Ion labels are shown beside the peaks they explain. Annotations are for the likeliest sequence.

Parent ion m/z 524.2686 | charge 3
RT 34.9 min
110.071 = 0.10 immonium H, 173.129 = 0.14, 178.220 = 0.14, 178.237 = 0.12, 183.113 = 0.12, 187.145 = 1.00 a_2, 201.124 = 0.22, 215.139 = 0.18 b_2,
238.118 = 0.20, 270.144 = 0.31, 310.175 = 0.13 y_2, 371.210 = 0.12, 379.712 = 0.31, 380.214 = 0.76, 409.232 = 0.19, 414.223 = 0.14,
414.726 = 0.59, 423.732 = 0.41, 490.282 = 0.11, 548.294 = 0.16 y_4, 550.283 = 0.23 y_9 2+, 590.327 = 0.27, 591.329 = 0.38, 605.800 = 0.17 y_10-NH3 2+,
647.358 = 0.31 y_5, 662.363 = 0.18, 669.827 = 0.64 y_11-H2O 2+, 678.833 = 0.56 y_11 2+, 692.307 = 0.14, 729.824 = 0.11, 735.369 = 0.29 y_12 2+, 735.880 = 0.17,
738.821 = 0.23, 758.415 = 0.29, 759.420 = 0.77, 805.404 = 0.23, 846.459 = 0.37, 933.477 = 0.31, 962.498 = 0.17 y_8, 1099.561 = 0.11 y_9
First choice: TLEQHDSIVTHYK
Match probability: 99%
Alternatives: none
Modifications: none | Formula: C69H107N19O23 | Theoretical neutral mass: 1569.7787 Da | Precursor mass error: +3.3 ppm | Share of listed intensity explained: 36% | Bonds covered: 7 of 12 | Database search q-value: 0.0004 | Stretches of unproven order: E3-Q4, D6-I8, T10-H11, Y12-K13

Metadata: Digestion of the proteins employed trypsin. MS/MS on Orbitrap Fusion Lumos, fragmentation by HCD.